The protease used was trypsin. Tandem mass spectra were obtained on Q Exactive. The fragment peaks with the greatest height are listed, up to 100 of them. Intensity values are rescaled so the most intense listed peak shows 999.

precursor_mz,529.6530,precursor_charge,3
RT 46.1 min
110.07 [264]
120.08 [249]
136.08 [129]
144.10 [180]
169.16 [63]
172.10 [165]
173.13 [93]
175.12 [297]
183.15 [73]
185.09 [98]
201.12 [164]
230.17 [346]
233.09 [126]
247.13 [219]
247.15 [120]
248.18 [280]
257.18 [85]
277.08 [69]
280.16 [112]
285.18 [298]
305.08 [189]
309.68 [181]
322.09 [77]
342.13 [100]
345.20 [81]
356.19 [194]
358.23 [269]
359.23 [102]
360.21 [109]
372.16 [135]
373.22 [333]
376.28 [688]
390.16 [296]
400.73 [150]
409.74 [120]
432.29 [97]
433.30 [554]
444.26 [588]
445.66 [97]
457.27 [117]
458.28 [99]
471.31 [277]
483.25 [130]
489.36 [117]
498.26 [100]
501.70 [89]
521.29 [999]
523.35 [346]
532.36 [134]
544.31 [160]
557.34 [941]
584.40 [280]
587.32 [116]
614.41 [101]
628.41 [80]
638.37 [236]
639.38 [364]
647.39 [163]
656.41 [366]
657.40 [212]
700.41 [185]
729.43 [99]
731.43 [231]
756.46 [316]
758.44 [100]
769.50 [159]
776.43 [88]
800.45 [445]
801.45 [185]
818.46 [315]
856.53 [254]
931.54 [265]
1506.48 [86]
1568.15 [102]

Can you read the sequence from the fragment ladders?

Precursor m/z 529.6530, charge 3+, neutral mass 1585.937 Da.

Take water plus a proton (19.018) as the start and read the y series from the C-terminus:
y1 175.12: +156.10 = R
y3 373.22: +198.10 = a gap that may be P + T (this step gives no order)
y4 444.26: +71.04 = A
y5 557.34: +113.08 = L/I
y6 656.41: +99.07 = V
y7 769.50: +113.09 = L/I
y8 856.53: +87.03 = S
The whole peptide (MH+) lies 730.41 above the last y ion, matching a stretch that the mass alone does not identify

The b series goes from the N-terminus, and its starting value is a proton (1.007):
b1 358.23: +357.22 = Q with the terminal +229.16
b2 521.29: +163.06 = Y
b4 731.43: +210.14 = a gap that may be L/I + P (this step gives no order)
b5 818.46: +87.03 = S
b6 931.54: +113.08 = L/I

Combined: (+229.16)-QY[gap 210.14]SLVLA[gap 198.10]R. These steps give only the mass of each gap. Leu and Ile weigh the same, so both are written L.

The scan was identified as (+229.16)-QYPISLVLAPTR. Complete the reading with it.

210.14 Da is PI, whose residues add up to 210.137.
198.10 Da is PT, whose residues add up to 198.100.
The peptide's calculated mass is 1585.939 Da.

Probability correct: 99%
Annotation: 136.08 (Y immonium), 175.12 (y1), 230.17 (tag ion), 356.19 (y3-NH3), 358.23 (b1), 373.22 (y3), 444.26 (y4), 521.29 (b2), 557.34 (y5), 639.38 (y6-NH3), 656.41 (y6), 731.43 (b4), 769.50 (y7), 800.45 (b5-H2O), 801.45 (b5-NH3), 818.46 (b5), 856.53 (y8), 931.54 (b6)